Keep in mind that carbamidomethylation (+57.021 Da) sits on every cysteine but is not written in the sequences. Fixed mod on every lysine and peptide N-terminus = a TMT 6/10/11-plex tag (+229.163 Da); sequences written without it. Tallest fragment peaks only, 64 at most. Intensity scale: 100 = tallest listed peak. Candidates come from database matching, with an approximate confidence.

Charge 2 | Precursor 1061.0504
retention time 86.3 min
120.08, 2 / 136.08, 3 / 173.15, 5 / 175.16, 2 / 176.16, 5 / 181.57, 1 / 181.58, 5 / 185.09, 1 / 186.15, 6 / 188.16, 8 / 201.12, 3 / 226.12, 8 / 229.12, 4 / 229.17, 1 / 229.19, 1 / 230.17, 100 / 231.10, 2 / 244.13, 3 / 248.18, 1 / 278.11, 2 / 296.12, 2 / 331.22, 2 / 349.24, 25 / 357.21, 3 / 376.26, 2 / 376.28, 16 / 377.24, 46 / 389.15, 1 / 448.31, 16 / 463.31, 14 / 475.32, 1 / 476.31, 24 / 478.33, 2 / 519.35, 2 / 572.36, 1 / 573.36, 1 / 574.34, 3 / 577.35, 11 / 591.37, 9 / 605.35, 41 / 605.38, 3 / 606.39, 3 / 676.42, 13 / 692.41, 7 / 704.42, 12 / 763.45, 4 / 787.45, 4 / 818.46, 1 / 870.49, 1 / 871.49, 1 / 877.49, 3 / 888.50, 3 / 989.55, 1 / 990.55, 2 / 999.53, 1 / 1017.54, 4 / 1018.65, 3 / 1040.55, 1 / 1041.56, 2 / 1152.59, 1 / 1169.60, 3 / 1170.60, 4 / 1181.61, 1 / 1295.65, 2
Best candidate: FVEVM[Oxidation]TEYNATQSK
Confidence: 99%
Modifications: oxidation on M5 | Molecular formula: C88[13C]8H151N19[15N]2O30S | Monoisotopic mass: 2120.0866 Da | Precursor error: -0.1 ppm | Matched intensity: 81% | Precursor neutral mass: 2120.086 Da | Residues the ladder does not order: M5-T6
Annotation: 120.08 F immonium, 136.08 Y immonium, 201.12 int(VE-CO), 229.12 int(VE), 230.17 whole tag, 231.10 int(TE), 278.11 int(YN), 349.24 a1+, 376.28 y1+, 377.24 b1+, 448.31 a2+, 463.31 y2+, 476.31 b2+, 573.36 y3-H2O+, 574.34 y3-NH3+, 577.35 a3+, 591.37 y3+, 605.35 b3+, 676.42 a4+, 692.41 y4+, 704.42 b4+, 763.45 y5+, 787.45 b5-CH4SO+, 877.49 y6+, 888.50 b6-CH4SO+, 1017.54 b7-CH4SO+, 1040.55 y7+, 1169.60 y8+, 1170.60 y8+ 13C

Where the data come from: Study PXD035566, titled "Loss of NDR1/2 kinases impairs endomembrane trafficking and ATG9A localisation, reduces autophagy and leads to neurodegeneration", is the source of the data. The sample under study is from Mus musculus. The study asks how loss of the kinases NDR1 and NDR2 in neurons affects brain proteostasis, endocytosis and autophagy. Hippocampi from five neuron-specific Ndr1/2 double knockout mice and five control littermates at postnatal day 20 were TMT 10-plex labelled and analysed for total proteome and phosphoproteome. Only two runs are deposited: one high-pH fraction of the total proteome acquired with two fragmentation methods. Recorded for this sample: strain: C57BL/6J background; material: hippocampus; time: postnatal day 20; extract: total proteome (phospho-enrichment flow-through), high-pH reversed-phase fraction; tmt mix: 5 control and 5 Ndr1/2 double knockout hippocampi; fraction: high-pH fraction 4. The proteins underwent trypsin digestion. Fragmentation: HCD; instrument: Orbitrap Eclipse.